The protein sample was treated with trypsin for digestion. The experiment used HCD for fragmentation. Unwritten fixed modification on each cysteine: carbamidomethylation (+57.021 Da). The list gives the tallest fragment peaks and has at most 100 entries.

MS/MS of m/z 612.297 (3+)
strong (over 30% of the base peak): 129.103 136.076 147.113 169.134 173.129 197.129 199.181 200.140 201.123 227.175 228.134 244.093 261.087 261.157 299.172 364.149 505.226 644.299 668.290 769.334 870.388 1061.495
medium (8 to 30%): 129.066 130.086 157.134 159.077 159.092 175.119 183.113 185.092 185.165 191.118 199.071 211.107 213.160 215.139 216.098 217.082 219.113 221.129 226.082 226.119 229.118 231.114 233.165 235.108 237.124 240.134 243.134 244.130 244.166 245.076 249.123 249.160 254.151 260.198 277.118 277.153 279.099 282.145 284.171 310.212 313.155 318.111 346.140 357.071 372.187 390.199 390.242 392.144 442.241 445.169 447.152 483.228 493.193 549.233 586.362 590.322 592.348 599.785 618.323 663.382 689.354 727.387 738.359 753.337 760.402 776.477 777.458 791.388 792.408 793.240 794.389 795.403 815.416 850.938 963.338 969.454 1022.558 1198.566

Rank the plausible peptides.
IIFTDFEVTTYDENK (prob. 0.99)

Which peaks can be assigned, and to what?
y1-H2O 129.103
y1-NH3 130.086
Y immonium 136.076
y1 147.113
a2 199.181
b2 227.175
y2-NH3 244.130
y2 261.157
int(FTD-H2O) 346.140
int(FTD) 364.149
y3-H2O 372.187
y3 390.199
int(DFE) 392.144
int(TDFE) 493.193
y4 505.226
b5 590.322
y5 668.290
y6 769.334
y7 870.388
y8 969.454
Apparently also in the isolation window: NETGFPVILYIHGGGFVSDSAHK [z=4] - b2 244.093, y2 284.171, y4 442.241, b5 549.233, y6 644.299, y12 1198.566